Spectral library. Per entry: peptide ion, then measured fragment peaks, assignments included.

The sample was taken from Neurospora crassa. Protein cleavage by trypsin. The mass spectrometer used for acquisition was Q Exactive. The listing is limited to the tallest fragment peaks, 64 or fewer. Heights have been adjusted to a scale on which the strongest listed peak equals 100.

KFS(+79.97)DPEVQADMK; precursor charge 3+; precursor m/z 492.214
101.07|33 (immonium Q)
102.06|34 (immonium E)
104.05|23 (immonium M)
110.07|21
112.05|9
112.09|25
116.07|10
120.08|38 (immonium F)
127.09|11
129.10|100 (y1-H2O)
130.05|24
130.09|37 (y1-NH3)
136.06|40
136.08|59
141.10|23
143.12|11
147.11|62 (y1)
148.06|19
155.08|19
157.13|29
158.09|19
175.07|9
175.12|75
182.09|17
183.12|10
185.16|70
199.11|15
201.12|31
226.12|11
227.10|30
261.16|11
272.17|11
276.17|21 (b2)
278.15|78 (y2)
297.12|19
302.69|34
302.73|19
304.16|21
310.18|22
315.13|18 (QAD internal)
341.19|18
393.18|23 (y3)
394.22|16
414.21|27
442.21|13
442.27|57
451.27|10
457.25|17
458.58|42
458.92|91
460.22|49 (b4-H3PO4)
464.22|24 (y4)
466.26|9
472.29|17
479.28|16
525.28|10
558.19|42 (b4)
571.36|16
573.81|17
575.25|17 (y5-NH3)
592.28|9 (y5)
597.33|19
686.40|16
771.37|19
Posterior probability: 99%